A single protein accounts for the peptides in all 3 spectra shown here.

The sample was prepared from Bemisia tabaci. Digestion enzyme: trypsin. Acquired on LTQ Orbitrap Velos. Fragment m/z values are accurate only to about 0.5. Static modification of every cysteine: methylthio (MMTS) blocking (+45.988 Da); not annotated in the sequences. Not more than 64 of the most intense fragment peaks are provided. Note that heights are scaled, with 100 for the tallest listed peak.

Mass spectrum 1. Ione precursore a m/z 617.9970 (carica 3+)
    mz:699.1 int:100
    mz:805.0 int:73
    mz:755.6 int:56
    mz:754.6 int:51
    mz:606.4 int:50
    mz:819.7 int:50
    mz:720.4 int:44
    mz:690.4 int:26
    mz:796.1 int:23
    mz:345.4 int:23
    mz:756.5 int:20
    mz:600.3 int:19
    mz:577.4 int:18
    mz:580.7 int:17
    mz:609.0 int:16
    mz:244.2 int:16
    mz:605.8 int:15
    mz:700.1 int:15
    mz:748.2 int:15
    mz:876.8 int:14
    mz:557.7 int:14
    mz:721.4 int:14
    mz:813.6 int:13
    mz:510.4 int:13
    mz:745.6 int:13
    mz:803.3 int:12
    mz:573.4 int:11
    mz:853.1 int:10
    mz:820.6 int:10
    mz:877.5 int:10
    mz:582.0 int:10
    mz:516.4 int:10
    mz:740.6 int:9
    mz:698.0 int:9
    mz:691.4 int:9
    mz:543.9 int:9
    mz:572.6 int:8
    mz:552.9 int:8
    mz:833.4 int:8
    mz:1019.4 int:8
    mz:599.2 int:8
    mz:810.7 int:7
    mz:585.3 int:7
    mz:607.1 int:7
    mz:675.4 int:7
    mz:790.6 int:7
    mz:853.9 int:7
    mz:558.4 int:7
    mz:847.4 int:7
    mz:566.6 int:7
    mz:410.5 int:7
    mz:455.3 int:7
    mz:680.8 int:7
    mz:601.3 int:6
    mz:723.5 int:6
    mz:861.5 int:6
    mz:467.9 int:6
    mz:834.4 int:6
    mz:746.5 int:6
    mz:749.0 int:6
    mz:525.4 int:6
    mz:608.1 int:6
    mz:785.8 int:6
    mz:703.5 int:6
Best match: KYGDIIIDTLNNFTPK [very strong, 99%]
Interpreted peaks: b14++ = 805.0 | b13++ = 754.6 | y5 = 606.4 | y6 = 720.4 | b6 = 690.4 | b14-H2O++ = 796.1 | y3 = 345.4 | b5 = 577.4 | y2 = 244.2 | y6 M+1 = 721.4 | b9++ = 510.4 | b13-H2O++ = 745.6 | y10++ = 582.0 | y9-H2O++ = 516.4 | b6 M+1 = 691.4 | y7 = 833.4 | b9 = 1019.4 | y8++ = 467.9 | y9++ = 525.4 | y6-NH3 = 703.5

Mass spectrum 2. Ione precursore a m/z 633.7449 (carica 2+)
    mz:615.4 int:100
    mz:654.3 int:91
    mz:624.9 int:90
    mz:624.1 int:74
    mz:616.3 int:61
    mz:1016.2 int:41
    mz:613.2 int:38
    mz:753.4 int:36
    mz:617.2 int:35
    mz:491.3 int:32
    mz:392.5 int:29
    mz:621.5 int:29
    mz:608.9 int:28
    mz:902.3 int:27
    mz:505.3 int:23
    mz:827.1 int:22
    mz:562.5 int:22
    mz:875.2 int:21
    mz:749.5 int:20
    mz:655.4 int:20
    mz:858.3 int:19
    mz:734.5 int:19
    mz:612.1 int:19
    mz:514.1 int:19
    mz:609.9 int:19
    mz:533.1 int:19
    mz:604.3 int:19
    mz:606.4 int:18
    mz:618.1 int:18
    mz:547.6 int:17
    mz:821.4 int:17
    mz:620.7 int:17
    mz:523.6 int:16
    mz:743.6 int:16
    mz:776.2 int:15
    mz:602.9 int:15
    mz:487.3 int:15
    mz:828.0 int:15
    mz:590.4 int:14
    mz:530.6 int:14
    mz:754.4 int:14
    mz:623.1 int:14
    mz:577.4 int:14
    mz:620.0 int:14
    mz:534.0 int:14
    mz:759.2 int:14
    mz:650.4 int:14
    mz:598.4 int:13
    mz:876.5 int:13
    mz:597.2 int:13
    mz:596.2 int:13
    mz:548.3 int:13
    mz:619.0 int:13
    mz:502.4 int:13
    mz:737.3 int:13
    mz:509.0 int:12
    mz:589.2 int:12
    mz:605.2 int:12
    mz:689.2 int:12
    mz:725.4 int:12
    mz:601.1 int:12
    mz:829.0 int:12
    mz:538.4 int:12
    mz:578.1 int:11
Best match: CTNCVYVMNK [very strong, 99%]
Interpreted peaks: y5 = 654.3 | prec-H2O++ = 624.9 | y8 = 1016.2 | b5 = 613.2 | y6 = 753.4 | y4 = 491.3 | y7 = 902.3 | b7 = 875.2 | y5 M+1 = 655.4 | b7-NH3 = 858.3 | b4 = 514.1 | b6 = 776.2 | y6 M+1 = 754.4 | b6-NH3 = 759.2

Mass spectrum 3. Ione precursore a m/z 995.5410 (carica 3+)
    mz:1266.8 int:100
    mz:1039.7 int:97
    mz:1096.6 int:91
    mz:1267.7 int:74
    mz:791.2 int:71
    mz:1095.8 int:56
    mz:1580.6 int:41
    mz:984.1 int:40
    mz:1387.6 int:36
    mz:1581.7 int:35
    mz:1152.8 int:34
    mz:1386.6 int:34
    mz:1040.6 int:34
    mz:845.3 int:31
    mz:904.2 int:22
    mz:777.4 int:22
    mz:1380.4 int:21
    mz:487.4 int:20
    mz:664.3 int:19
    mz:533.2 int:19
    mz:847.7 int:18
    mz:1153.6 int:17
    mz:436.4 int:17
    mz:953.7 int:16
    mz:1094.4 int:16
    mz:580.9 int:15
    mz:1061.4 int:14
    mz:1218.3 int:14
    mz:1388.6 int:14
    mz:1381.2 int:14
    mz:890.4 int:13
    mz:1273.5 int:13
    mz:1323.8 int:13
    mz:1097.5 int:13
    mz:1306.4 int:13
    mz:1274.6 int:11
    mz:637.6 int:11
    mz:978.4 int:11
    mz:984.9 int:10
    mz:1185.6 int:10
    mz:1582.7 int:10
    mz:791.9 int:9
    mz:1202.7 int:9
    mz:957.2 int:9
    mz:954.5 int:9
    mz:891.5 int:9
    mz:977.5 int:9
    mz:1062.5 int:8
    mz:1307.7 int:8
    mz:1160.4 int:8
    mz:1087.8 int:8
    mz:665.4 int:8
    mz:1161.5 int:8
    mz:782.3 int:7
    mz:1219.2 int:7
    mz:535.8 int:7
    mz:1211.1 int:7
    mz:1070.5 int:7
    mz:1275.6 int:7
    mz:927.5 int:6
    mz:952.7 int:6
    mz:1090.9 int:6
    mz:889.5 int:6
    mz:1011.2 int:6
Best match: QPLNPMIIGDVLLPANLDLNLQDPDKK [very strong, 99%]
Interpreted peaks: y23++ = 1266.8 | y19++ = 1039.7 | y14++ = 791.2 | y20++ = 1095.8 | y14 = 1580.6 | y14 M+1 = 1581.7 | y21++ = 1152.8 | y23+++ = 845.3 | y16++ = 904.2 | b7-NH3 = 777.4 | y25++ = 1380.4 | y4 = 487.4 | b6-NH3 = 664.3 | b5-NH3 = 533.2 | y15++ = 847.7 | y17++ = 953.7 | b10-H2O = 1061.4 | y22++ = 1218.3 | b8-NH3 = 890.4 | y24++ = 1323.8 | y10 = 1185.6 | b8-NH3 M+1 = 891.5 | b10-H2O M+1 = 1062.5 | b6-NH3 M+1 = 665.4 | y9++ = 535.8 | y9 = 1070.5 | b8-H2O = 889.5 | y18++ = 1011.2

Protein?
Saposin (BEMITA_LOCUS640, A0A9N9ZWN8).